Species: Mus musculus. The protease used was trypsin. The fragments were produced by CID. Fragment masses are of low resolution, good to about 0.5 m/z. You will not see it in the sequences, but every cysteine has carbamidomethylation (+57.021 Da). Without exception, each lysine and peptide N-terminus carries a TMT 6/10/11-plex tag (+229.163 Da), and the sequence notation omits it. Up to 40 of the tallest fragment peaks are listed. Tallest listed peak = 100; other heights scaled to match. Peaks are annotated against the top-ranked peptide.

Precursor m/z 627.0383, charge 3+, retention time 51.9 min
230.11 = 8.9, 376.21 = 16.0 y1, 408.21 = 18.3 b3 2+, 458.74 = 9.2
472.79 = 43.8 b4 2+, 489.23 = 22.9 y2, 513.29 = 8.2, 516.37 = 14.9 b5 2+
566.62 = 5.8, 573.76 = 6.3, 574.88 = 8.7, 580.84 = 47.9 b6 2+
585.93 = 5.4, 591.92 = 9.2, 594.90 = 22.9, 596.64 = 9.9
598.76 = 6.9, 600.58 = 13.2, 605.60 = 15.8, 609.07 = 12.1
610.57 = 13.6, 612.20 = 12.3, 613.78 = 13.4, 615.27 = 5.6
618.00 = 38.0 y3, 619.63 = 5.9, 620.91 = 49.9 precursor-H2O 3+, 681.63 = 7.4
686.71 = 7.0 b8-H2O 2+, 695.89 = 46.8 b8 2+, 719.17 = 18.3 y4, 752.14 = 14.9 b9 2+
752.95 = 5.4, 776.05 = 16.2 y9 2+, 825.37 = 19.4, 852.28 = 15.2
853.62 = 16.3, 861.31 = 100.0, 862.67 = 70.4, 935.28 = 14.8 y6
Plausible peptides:
1. VKEESETEIK [0.99]
Modifications: only the fixed ones | Formula: C74[13C]12H146N15[15N]3O27 | Calculated monoisotopic mass: 1878.0918 Da | Error: +0.7 ppm | Bond coverage: 8 of 9 | Species: Mus musculus | Neutral mass: 1878.093 Da | Order not fixed by the main ion series: K2-E3